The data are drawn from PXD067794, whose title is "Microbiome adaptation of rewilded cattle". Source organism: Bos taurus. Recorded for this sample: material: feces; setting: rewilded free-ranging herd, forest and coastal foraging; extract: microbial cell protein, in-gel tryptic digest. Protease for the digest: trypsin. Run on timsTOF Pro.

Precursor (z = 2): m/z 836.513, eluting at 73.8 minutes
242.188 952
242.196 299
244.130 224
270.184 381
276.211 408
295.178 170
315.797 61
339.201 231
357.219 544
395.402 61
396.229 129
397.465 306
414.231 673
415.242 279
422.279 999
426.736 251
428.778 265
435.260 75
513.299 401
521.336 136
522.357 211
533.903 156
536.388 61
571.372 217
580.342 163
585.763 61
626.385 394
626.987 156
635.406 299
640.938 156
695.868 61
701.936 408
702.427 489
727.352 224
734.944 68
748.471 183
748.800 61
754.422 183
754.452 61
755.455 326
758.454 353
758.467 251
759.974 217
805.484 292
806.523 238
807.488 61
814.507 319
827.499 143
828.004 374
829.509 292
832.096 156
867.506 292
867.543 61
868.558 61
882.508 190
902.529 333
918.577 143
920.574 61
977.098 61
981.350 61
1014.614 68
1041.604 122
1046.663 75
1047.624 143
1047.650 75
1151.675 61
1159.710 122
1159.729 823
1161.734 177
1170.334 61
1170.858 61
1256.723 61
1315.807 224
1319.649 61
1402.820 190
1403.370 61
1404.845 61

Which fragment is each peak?
a2 242.188 | internal SGV 244.130 | b2 270.184 | b3-H2O 339.201 | b3 357.219 | b4-H2O 396.229 | b4 414.231 | y3 422.279 | b5 513.299 | y4 521.336 | b6 626.385 | y13++ 701.936 | y6 748.471 | b7 754.452 | y14++ 758.467 | y7 805.484 | parent-H2O++ 827.499 | parent-NH3++ 828.004 | b8 867.543 | y8 918.577 | b11 1151.675 | y10 1159.710 | y12 1315.807 | y13 1402.820

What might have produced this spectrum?
[Carbamidomethyl]-VISGVLQLGNIVFKK
Probability: 90%
Other possibilities: none

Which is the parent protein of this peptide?
Myosin-9 (MYH9, F1MQ37), residues 342 to 356.

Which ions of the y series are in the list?
y3, y4, y6, y7, y8, y10, y12, y13 and y14.

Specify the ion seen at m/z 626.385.
Identity of m/z 626.385: b6 - the first 6 residues (VISGVL), charge 1+.

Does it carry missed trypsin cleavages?
1: after K14.